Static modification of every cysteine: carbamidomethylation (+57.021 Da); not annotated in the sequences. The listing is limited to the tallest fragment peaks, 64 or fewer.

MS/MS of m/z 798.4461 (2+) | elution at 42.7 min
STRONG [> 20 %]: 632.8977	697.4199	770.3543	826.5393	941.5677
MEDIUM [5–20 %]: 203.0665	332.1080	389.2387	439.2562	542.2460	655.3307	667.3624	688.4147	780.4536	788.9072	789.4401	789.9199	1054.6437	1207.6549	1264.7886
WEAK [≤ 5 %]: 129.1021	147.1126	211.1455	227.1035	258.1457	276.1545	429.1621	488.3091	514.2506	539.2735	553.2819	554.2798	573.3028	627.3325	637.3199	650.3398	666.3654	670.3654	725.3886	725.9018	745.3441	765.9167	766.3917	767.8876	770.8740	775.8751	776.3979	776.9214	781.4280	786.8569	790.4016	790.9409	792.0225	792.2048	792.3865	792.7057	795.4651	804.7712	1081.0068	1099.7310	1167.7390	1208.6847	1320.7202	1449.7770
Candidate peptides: {"SDEPLIDPKLVLEK": "high, 99%"}
Modifications: none; Molecular formula: C72H122N16O24; Monoisotopic mass: 1594.8818 Da; Explained intensity: 78%
Explained peaks: 129.1021: y1-H2O; 147.1126: y1; 203.0665: b2; 211.1455: internal PL; 227.1035: internal EP; 258.1457: y2-H2O; 276.1545: y2; 332.1080: b3; 389.2387: y3; 429.1621: b4; 439.2562: internal PLID; 488.3091: y4; 514.2506: a5; 542.2460: b5; 627.3325: a6; 632.8977: y11(2+); 637.3199: b6-H2O; 655.3307: b6; 688.4147: y12-H2O(2+); 697.4199: y12(2+); 725.3886: b13(2+); 770.3543: b7; 789.4401: p-H2O(2+); 826.5393: y7; 941.5677: y8; 1054.6437: y9; 1167.7390: y10; 1207.6549: b11; 1264.7886: y11; 1449.7770: b13

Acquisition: Sample conditions: run type: standard. Fragmentation by HCD. Source: synthetic peptides.